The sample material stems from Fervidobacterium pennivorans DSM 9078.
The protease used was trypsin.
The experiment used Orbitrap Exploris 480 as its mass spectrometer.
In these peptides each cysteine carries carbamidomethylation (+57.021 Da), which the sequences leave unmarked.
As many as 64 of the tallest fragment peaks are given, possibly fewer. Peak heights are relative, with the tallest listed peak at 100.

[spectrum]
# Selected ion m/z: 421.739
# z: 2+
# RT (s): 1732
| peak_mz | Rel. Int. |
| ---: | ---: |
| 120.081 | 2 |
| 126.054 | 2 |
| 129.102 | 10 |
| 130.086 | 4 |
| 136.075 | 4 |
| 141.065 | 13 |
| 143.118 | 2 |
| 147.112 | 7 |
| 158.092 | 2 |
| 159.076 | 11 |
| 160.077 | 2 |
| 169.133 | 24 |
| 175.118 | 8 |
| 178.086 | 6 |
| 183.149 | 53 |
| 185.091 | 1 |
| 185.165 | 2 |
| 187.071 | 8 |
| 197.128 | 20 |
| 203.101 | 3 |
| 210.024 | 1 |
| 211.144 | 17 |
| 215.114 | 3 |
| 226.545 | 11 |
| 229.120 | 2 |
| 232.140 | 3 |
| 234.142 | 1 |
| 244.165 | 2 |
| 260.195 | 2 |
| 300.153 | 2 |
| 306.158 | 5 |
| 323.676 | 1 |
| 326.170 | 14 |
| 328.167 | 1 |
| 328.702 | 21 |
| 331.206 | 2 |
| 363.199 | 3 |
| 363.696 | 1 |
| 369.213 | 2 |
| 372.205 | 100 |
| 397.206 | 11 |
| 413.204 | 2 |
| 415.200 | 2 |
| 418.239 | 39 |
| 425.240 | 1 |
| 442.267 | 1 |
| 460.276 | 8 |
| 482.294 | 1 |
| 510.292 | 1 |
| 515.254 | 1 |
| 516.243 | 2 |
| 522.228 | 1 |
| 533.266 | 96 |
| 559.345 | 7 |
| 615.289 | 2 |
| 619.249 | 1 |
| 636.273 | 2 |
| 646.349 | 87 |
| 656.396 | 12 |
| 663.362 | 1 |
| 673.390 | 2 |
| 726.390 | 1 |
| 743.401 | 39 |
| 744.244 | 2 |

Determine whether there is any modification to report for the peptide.
No.

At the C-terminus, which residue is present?
Arginine, R.

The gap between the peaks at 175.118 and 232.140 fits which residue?
The difference is 57.022, which corresponds to glycine (G), residue mass 57.021.

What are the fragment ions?
y1+ +R (175.12); y2+ +G (232.14); y3+ +V (331.21); y4+ +S (418.24); y5+ +D (533.27); y6+ +L (646.35); y6++ (323.68); y7+ +P (743.40); y7++ (372.21); b2+ +VP (197.13); b4+ +LD (425.24); y1-NH3+ (158.09); y2-NH3+ (215.11); y5-H2O+ (515.25); y5-NH3+ (516.24); y7-H2O++ (363.20); y7-NH3++ (363.70); a2+ (169.13); internal PL-CO (183.15); internal PL (211.14); internal PLD (326.17); internal PLDS (413.20)

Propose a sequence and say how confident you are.
VPLDSVGR - almost certain, 99%

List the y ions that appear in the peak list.
y1, y2, y3, y4, y5, y6 and y7.

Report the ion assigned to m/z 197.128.
mz=197.128; ion=b2+; description=the first 2 residues (VP), charge 1+

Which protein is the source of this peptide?
Diguanylate cyclase (GGDEF) domain-containing protein (Ferpe_0074, H9U9P3), residues 134 to 141.

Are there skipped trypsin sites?
There are none.